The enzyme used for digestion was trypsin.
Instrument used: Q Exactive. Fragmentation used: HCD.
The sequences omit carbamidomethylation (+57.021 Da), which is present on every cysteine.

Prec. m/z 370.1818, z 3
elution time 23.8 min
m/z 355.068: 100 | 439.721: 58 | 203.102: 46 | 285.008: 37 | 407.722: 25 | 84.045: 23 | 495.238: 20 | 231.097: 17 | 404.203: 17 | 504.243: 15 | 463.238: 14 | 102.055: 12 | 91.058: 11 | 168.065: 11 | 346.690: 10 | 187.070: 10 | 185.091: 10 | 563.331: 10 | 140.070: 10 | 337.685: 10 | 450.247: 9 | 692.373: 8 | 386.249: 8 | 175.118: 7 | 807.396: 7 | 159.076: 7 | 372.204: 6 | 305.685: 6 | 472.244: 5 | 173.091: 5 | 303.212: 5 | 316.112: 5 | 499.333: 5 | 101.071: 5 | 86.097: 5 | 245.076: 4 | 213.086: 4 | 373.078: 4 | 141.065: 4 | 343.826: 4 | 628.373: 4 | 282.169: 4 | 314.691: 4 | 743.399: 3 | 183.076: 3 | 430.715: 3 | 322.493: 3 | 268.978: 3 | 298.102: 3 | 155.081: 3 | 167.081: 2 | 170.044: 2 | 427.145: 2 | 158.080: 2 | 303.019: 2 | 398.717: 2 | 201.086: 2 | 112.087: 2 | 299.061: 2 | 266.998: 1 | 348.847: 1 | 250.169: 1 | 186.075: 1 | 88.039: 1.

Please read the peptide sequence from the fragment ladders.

Since the precursor at m/z 370.1818 has charge 3+, its neutral mass is 1107.524 Da.

For the y series, read from the C-terminus and start from water plus a proton (19.018):
y1 175.118: +156.100 = R
y2 303.212: +128.094 = K
y3 450.247: +147.035 = M(+15.99)
y4 563.331: +113.084 = L/I
y5 692.373: +129.042 = E
y6 807.396: +115.023 = D
MH+ minus the last y ion: 301.13 = a gap of unknown composition

That gives <301.13>DELM[+15.9949]KR; these steps do not settle the rest. L = Leu or Ile.

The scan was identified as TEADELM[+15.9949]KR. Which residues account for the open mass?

301.13: TEA, 301.127 by calculation
The peptide's calculated mass is 1107.523 Da.

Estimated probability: 0.99
Explained peaks:
439.72	y7 2+
203.10	a2
407.72	y7-CH4SO 2+
84.05	imm(E-H2O)
495.24	y8-H2O 2+
231.10	b2
404.20	y6 2+
504.24	y8 2+
102.06	imm(E)
346.69	y5 2+
187.07	internal AD
563.33	y4
337.69	y5-H2O 2+
450.25	y3
692.37	y5
386.25	y3-CH4SO
175.12	y1
807.40	y6
159.08	internal AD-CO
372.20	y6-CH4SO 2+
472.24	y8-CH4SO 2+
173.09	internal EA-CO
303.21	y2
316.11	internal EAD
499.33	y4-CH4SO
86.10	imm(L/I)
245.08	internal DE
213.09	b2-H2O
628.37	y5-CH4SO
282.17	y4 2+
314.69	y5-CH4SO 2+
743.40	y6-CH4SO
183.08	internal EA-H2O
430.72	y7-H2O 2+
298.10	internal EAD-H2O
201.09	internal EA
112.09	imm(R-NH3)
348.85	parent-CH4SO 3+
250.17	y4-CH4SO 2+
88.04	imm(D)